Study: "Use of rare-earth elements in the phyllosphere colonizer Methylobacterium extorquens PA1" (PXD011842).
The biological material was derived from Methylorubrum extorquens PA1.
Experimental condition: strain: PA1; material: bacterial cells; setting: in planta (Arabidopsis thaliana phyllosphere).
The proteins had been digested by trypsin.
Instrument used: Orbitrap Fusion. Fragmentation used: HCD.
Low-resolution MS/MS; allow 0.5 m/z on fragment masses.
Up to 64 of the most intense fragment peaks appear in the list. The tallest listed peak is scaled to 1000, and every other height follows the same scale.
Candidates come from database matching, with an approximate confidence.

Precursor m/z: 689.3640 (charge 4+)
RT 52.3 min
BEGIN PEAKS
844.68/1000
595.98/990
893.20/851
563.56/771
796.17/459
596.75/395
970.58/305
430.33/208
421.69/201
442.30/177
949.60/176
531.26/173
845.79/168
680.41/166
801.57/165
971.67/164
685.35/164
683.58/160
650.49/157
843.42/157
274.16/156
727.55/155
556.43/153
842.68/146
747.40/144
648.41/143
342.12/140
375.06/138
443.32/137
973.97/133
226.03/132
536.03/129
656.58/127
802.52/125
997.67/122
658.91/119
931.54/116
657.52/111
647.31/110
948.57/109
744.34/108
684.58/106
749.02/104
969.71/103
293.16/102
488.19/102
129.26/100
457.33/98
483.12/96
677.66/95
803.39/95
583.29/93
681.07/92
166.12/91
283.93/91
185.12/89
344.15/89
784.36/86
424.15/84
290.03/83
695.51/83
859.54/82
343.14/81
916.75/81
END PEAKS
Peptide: AFRIPAADQPPPEAATAEAPPRPEVR - 0.98
PTMs: none | Monoisotopic mass: 2753.4249 Da | Matched intensity: 44% | Backbone bonds with an ion: 7 of 25 | Measured neutral mass: 2753.427 Da | Stretches of unproven order: A1-A7, E13-E24, V25-R26
Ions assigned:
274.16	y2
563.56	y16 3+
595.98	y17 3+
656.58	y5 or b6
727.55	b7
747.40	y14 2+
796.17	y15 2+
842.68	b8
844.68	y16 2+
893.20	y17 2+
970.58	b9
971.67	b9 isotope